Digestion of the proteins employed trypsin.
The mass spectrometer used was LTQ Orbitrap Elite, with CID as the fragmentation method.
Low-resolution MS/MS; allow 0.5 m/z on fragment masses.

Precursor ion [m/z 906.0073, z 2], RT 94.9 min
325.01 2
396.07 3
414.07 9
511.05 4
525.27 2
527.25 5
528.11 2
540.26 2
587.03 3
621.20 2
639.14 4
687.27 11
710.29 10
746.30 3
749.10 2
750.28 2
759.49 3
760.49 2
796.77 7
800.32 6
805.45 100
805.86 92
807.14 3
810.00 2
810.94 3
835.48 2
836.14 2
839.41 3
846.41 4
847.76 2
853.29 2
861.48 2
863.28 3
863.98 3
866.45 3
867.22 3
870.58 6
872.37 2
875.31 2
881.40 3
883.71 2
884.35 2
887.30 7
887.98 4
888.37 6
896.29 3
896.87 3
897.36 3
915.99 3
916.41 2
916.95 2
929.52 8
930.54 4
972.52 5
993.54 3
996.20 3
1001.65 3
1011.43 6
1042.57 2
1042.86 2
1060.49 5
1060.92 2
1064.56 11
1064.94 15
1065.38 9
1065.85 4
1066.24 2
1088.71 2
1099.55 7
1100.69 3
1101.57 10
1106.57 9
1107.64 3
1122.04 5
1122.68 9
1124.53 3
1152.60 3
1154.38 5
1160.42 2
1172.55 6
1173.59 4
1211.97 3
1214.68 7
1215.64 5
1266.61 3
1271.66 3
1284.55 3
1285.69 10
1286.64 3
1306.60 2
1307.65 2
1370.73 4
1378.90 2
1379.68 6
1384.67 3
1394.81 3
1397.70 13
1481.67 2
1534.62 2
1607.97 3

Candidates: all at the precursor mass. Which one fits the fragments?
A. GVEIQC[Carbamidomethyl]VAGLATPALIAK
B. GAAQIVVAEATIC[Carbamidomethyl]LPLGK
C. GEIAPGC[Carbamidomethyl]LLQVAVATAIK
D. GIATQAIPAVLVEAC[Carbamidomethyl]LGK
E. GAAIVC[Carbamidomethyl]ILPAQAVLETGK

B = GAAQIVVAEATIC[Carbamidomethyl]LPLGK. The b and y ions that match come to 5 for A, 19 for B, 3 for C, 1 for D and 3 for E.

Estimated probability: 99%
Annotated peaks: 414.07 (y4), 527.25 (y5), 528.11 (y5 13C), 540.26 (b6), 621.20 (b7-H2O), 687.27 (y6), 710.29 (b8), 800.32 (y7), 839.41 (b9), 884.35 (y8-NH3), 972.52 (y9), 1011.43 (b11), 1101.57 (y10), 1106.57 (b12-H2O), 1124.53 (b12), 1172.55 (y11), 1173.59 (y11 13C), 1266.61 (b13-H2O), 1271.66 (y12), 1284.55 (b13), 1370.73 (y13), 1379.68 (b14-H2O), 1397.70 (b14)